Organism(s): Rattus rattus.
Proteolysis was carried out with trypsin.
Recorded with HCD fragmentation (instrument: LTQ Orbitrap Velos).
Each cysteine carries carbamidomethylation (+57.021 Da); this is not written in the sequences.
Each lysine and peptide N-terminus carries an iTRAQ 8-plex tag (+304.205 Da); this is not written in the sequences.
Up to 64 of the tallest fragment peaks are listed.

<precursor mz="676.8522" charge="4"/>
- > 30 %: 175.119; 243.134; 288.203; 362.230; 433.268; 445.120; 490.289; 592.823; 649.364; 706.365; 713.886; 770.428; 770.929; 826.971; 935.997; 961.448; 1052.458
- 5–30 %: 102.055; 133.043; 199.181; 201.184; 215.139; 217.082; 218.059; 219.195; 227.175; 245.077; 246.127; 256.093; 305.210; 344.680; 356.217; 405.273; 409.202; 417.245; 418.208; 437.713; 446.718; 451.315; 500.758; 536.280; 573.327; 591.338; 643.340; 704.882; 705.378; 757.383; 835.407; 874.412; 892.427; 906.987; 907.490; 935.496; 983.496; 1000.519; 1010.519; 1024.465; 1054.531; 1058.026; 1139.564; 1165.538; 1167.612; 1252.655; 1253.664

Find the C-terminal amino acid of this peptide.
Arginine, i.e. R.

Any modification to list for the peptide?
None to report.

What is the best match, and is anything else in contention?
GAGTDEGCLIEILASRNPEEIR (prob. 99%)

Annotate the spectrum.
imm E	102.055
imm C(cam)	133.043
y1	175.119
int LI-CO	199.181
int IE-CO	215.139
int TD	217.082
int GC	218.059
int LI	227.175
int IE	243.134
int DE	245.077
y2	288.203
intact tag	305.210
int LIE	356.217
b1	362.230
a2	405.273
y3	417.245
b2	433.268
b3	490.289
y8²⁺	500.758
y9²⁺	536.280
b4-H2O	573.327
b4	591.338
y10²⁺	592.823
y5	643.340
y11²⁺	649.364
y12-H2O²⁺	704.882
y12-H2O²⁺ M+1	705.378
b5	706.365
y12²⁺	713.886
y6	757.383
y13²⁺	770.428
y13²⁺ M+1	770.929
y14²⁺	826.971
b6	835.407
b7-H2O	874.412
b7	892.427
y15²⁺	906.987
y15²⁺ M+1	907.490
y16²⁺	935.496
y16²⁺ M+1	935.997
y8-NH3	983.496
y8	1000.519
a8	1024.465
b8	1052.458
y9-NH3	1054.531
b9	1165.538
y10-NH3	1167.612

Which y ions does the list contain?
y1, y2, y3, y5, y6, y8, y9, y10, y11, y12, y13, y14, y15 and y16.

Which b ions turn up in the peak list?
b1, b2, b3, b4, b5, b6, b7, b8 and b9.

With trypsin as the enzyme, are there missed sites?
Total missed: 1 (after R16).

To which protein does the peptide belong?
Annexin A4 (Anxa4, P55260, Rattus norvegicus), residues 101 to 122.